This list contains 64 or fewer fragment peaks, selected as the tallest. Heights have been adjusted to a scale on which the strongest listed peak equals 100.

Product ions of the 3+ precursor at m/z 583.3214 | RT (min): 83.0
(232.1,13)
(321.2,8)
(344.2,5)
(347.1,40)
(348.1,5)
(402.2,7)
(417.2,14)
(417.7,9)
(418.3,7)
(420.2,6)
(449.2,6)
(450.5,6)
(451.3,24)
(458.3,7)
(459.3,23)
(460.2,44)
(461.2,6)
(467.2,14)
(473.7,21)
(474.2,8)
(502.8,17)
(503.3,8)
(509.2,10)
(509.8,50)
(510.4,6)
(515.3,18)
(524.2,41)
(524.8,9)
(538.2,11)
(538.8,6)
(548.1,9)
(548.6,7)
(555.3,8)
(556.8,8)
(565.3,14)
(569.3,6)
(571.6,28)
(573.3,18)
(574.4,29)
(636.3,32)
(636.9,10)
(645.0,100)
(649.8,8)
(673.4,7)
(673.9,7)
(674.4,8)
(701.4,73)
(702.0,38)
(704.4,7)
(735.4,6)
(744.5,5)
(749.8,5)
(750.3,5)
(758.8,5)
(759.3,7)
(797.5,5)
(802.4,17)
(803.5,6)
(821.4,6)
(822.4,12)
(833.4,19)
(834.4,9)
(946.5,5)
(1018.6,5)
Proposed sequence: (+304.21)-EAEEAVAATIGNLR
Conf.: high
Other contenders: -
Intensity explained: 23%
Cleavages seen: 4 of 13
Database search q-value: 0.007
Protein: Phage shock protein A, PspA (KY5_5193c, A0A291QES4)
Observed mass: 1746.942 Da
Order taken from the database: E1-A7, T9-I10, N12-R14
Annotation:
| m/z | ion |
|---|---|
| 402.2 | y3 |
| 459.3 | y4 |
| 673.4 | y6 |
| 744.5 | y7 |
| 502.8 | b7++ |
| 538.2 | b8++ |
| 645.0 | b10++ |
| 673.9 | b11++ |
| 555.3 | y5-NH3 |
| 797.5 | y8-H2O |
| 636.3 | b10-H2O++ |

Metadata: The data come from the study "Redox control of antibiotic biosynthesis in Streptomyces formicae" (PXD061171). This sample is of Streptomyces formicae origin. Digestion was done with trypsin. Acquired on Orbitrap Eclipse with CID. Fragment tolerance: 0.5 m/z.